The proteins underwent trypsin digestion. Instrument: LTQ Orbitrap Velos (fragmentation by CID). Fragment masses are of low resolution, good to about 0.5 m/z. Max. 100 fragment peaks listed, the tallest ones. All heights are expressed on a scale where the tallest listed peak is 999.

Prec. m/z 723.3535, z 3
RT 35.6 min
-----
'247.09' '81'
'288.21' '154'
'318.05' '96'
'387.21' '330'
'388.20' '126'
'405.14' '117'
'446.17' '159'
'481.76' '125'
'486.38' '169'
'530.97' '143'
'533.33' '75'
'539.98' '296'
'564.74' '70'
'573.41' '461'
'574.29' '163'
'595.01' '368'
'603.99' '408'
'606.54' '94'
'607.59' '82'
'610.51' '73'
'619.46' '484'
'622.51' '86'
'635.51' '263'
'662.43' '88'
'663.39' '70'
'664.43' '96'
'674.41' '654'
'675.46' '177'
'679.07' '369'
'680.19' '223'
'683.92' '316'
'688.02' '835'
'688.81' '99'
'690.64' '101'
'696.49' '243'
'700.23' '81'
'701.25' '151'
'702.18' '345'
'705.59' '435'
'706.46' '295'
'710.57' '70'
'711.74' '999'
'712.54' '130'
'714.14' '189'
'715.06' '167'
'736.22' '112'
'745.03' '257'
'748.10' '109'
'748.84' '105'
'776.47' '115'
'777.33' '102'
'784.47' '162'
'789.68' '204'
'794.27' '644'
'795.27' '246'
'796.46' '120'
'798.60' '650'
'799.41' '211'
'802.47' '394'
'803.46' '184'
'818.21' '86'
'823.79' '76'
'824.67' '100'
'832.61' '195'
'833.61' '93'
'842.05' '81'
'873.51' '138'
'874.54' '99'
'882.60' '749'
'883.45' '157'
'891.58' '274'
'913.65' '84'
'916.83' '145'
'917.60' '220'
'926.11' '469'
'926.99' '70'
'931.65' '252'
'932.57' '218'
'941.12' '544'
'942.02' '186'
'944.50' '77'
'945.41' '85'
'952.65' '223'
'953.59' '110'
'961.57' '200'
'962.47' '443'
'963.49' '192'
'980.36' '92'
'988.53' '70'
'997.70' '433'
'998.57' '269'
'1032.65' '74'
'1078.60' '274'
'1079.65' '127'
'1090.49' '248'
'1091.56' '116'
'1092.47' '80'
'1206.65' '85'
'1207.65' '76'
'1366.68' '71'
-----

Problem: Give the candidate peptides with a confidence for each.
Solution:
  FVASQM(+15.99)NPAQM(+15.99)EQTSVVIR: 0.99

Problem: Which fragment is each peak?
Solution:
247.09	b2
288.21	y2
387.21	y3
405.14	b4
481.76	b9++
486.38	y4
533.33	b5
539.98	y9++
573.41	y5
574.29	y5 isotope
603.99	y10++
610.51	b11-H2O++
619.46	b11++
674.41	y6
675.46	y6 isotope
683.92	b12++
688.02	y12++
745.03	y13++
748.10	b13++
784.47	y7-H2O
794.27	b7
795.27	b7 isotope
798.60	b14++
802.47	y7
803.46	y7 isotope
842.05	b15++
882.60	y15++
891.58	b16++
926.11	y16++
931.65	y8
941.12	b17++
944.50	b9-H2O
961.57	y17++
962.47	b9
963.49	b9 isotope
988.53	b18-H2O++
997.70	b18++
1078.60	y9
1079.65	y9 isotope
1090.49	b10
1091.56	b10 isotope
1206.65	y10
1207.65	y10 isotope
1366.68	b12

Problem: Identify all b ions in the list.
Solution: b2, b4, b5, b7, b9, b10, b11, b12, b13, b14, b15, b16, b17 and b18.

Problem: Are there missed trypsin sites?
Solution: None.